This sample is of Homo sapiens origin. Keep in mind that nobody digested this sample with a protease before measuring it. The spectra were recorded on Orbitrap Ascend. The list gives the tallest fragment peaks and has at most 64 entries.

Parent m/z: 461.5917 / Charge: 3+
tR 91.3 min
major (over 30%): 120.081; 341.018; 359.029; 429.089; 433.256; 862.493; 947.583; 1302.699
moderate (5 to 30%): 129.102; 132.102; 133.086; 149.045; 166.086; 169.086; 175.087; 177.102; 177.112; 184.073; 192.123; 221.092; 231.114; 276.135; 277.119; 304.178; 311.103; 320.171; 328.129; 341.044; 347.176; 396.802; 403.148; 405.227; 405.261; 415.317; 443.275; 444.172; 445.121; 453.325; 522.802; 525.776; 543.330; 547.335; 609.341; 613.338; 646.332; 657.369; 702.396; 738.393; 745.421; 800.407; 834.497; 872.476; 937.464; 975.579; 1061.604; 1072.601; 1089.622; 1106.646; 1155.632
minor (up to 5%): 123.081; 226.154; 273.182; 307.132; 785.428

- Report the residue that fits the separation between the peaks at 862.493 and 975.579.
  The match is leucine or isoleucine (L/I): gap 113.086, residue mass 113.084.

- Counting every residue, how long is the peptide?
  11 residues in total.

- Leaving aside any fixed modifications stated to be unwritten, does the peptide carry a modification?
  The answer is no.

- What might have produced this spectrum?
  * RYLPKGFLNQF (confidence 99%)

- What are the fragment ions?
  433.256 (b3) | 120.081 (imm(F)) | 947.583 (a8) | 862.493 (b7) | 1089.622 (b9) | 166.086 (y1) | 834.497 (a7) | 975.579 (b8) | 405.261 (a3) | 320.171 (b2) | 1072.601 (b9-NH3) | 543.330 (int. PKGFL) | 277.119 (y2-NH3) | 609.341 (b10++) | 657.369 (int. PKGFLN) | 276.135 (y2-H2O)

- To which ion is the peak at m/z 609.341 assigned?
  The ion at m/z 609.341 is b10++, corresponding to the first 10 residues (RYLPKGFLNQ), charge 2+.

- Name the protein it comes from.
  Focal adhesion kinase 1 (PTK2, Q05397), residues 127 to 137.